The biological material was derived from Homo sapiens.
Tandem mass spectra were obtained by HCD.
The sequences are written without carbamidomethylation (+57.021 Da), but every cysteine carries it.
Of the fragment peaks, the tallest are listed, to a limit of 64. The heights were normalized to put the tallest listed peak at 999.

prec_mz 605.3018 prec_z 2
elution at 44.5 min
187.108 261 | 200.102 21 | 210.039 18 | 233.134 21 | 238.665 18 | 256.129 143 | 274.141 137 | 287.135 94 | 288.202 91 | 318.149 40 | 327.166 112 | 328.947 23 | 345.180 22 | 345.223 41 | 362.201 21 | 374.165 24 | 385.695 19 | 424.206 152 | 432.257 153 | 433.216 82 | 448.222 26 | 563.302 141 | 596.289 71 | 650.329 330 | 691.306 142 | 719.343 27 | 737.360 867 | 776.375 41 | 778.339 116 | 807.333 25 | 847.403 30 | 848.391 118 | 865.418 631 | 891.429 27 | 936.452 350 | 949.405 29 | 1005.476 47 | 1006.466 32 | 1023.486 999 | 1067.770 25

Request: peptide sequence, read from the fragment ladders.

A precursor at m/z 605.3018 with charge 2+ means a neutral mass of 1208.589 Da.

y-ion series, C-terminus onward, starting at 19.018 (water plus a proton):
y2 288.202: +269.184 = perhaps L/I + R (order unknown)
y3 345.223: +57.021 = G
y4 432.257: +87.034 = S
y5 563.302: +131.045 = M
y6 650.329: +87.027 = S
y7 737.360: +87.031 = S
y8 865.418: +128.058 = Q
y9 936.452: +71.034 = A
y10 1023.486: +87.034 = S
Final y -> MH+: 186.11 = perhaps S + V (order unknown)

We read the b series from the N-terminus, starting from a proton (1.007):
b2 187.108: +186.101 = perhaps S + V (order unknown)
b3 274.141: +87.033 = S
b4 345.180: +71.039 = A
b? 778.339: +433.159 = an open gap

These steps get as far as [gap 186.101]SAQSSMSG[gap 269.184], leaving the gaps open.

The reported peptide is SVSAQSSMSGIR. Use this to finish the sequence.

The gap of 186.101 is SV, calculated 186.100.
The gap of 269.184 is IR, calculated 269.185.
Its calculated mass is 1208.582 Da, and the precursor gives 1208.589.

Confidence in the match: 99%
Peak identities:
187.11 b2
200.10 internal AQ
256.13 b3-H2O
274.14 b3
287.14 internal SAQ
288.20 y2
327.17 b4-H2O
345.18 b4
345.22 y3
374.17 internal SAQS
424.21 y8-H2O 2+
432.26 y4
433.22 y8 2+
563.30 y5
596.29 p-H2O 2+
650.33 y6
719.34 y7-H2O
737.36 y7
778.34 b8
847.40 y8-H2O
848.39 y8-NH3
865.42 y8
936.45 y9
1005.48 y10-H2O
1006.47 y10-NH3
1023.49 y10